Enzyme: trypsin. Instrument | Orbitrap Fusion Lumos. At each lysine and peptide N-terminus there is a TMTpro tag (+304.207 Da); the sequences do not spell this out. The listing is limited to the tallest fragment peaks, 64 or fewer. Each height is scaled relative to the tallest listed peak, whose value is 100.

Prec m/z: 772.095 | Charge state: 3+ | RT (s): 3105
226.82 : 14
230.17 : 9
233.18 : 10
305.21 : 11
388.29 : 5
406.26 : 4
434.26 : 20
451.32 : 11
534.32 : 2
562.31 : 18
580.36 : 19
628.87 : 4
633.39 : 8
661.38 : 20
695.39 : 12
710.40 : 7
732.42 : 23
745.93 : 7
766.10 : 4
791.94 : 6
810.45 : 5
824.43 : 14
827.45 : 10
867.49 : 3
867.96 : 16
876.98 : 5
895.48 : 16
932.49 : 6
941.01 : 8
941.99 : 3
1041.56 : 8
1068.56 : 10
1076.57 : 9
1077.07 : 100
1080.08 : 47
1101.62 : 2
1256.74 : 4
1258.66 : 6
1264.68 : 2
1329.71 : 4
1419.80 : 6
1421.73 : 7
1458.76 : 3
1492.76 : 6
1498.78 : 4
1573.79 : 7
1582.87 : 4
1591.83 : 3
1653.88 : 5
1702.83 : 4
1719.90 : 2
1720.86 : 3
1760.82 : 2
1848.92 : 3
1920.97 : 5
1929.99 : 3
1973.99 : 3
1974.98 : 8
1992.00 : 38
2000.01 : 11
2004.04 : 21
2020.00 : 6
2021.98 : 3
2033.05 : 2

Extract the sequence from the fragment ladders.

From precursor m/z 772.095 and charge 3+, the neutral mass comes to 2313.263 Da.

y series read C-terminus first; origin at water plus a proton (19.018):
y1 451.32: +432.30 = K(+304.21)
y2 580.36: +129.04 = E
y3 695.39: +115.03 = D
y4 824.43: +129.04 = E
y5 1256.74: +432.31 = K(+304.21)
y6 1419.80: +163.06 = Y
y7 1582.87: +163.07 = Y
Step from the final y ion to the whole peptide (MH+): 731.40 = an unread stretch

b series, read from the N-terminus, starting from a proton (1.007):
b1 434.26: +433.25 = E with the terminal +304.21
b2 562.31: +128.05 = Q
b3 661.38: +99.07 = V
b4 732.42: +71.04 = A
b5 895.48: +163.06 = Y

The peptide assignment is EQVAYYKEDEK, for which the calculated mass is 2313.267 Da.

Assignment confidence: 99%
Ions assigned:
b4	732.42
b1	434.26
b3	661.38
y2	580.36
b2	562.31
b9++	867.96
b5	895.48
y4	824.43
y3	695.39
y1	451.32
cleaved tag	305.21
y8++	827.45
y10++	941.01
a3	633.39
y6++	710.40
b7++	745.93
y6	1419.80
b10++	932.49
y7++	791.94
b8++	810.45
y9++	876.98
y8	1653.88
precursor-H2O+++	766.10
y5++	628.87
y5	1256.74
y7	1582.87
a1	406.26
a5	867.49
a2	534.32